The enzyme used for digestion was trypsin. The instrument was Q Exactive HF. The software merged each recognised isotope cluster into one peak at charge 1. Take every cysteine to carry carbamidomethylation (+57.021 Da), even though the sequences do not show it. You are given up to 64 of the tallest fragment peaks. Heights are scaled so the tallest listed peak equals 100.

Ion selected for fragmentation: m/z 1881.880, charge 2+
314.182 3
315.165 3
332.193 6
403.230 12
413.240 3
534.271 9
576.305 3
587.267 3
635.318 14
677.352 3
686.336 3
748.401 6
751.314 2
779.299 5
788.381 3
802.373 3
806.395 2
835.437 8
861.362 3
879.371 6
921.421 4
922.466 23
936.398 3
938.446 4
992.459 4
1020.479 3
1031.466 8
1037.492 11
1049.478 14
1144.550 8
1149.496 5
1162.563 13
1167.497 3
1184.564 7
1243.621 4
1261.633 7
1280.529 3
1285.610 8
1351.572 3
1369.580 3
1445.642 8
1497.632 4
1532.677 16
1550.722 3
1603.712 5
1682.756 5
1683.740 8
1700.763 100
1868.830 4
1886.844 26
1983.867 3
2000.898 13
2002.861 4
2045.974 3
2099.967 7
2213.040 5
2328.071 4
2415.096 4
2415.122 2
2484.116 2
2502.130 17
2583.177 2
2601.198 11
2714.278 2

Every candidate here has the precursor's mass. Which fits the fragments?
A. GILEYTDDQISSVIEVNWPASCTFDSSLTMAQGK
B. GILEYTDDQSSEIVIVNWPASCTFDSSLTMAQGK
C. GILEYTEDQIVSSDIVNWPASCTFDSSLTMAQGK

C, peptide GILEYTEDQIVSSDIVNWPASCTFDSSLTMAQGK. Matching the b and y ions to the spectrum gives 20 for A, 22 for B and 32 for C.

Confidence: 0.99
Peaks accounted for:
ion	m/z
y3	332.193
y4	403.230
y5	534.271
y6	635.318
y7	748.401
y8	835.437
y9	922.466
y10	1037.492
y11	1184.564
y12	1285.610
y13	1445.642
y14	1532.677
y15	1603.712
y16	1700.763
y17	1886.844
y18	2000.898
y19	2099.967
y20	2213.040
y21	2328.071
y22	2415.096
y23	2502.130
y24	2601.198
y25	2714.278
b4	413.240
b5	576.305
b6	677.352
b7	806.395
b8	921.421
b9	1049.478
b10	1162.563
b11	1261.633
b14	1550.722
y3-H2O	314.182
y3-NH3	315.165
y16-H2O	1682.756
y16-NH3	1683.740
y17-H2O	1868.830
y18-NH3	1983.867
y23-H2O	2484.116
y24-H2O	2583.177
b7-H2O	788.381
b9-H2O	1031.466
b10-H2O	1144.550
b11-H2O	1243.621
b18-NH3	2045.974